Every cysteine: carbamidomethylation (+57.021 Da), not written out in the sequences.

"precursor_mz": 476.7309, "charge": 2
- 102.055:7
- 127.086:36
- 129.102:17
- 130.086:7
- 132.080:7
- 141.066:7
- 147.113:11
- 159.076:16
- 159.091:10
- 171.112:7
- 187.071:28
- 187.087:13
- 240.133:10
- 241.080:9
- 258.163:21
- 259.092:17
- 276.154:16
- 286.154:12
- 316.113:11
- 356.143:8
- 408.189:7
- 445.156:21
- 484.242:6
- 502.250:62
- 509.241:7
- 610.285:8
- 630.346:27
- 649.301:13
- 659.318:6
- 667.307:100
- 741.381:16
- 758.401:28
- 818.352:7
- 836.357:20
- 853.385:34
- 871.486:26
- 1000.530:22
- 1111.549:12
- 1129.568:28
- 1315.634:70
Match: VWGTTCTK, probability 99%
Mods: only the fixed ones | Explained intensity: 31% | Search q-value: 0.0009 | Neutral mass: 951.447 Da | Order not fixed by the main ion series: C6-T7
Assignments: 147.113 y1, 408.189 y3, 509.241 y4, 610.285 y5, 667.307 y6, 853.385 y7, 286.154 b2, 129.102 y1-H2O, 130.086 y1-NH3, 649.301 y6-H2O, 836.357 y7-NH3, 159.091 imm W

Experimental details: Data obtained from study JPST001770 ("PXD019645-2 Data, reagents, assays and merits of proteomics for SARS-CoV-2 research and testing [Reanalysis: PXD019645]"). The peptides result from digestion with trypsin. These spectra were measured on Orbitrap Fusion Lumos.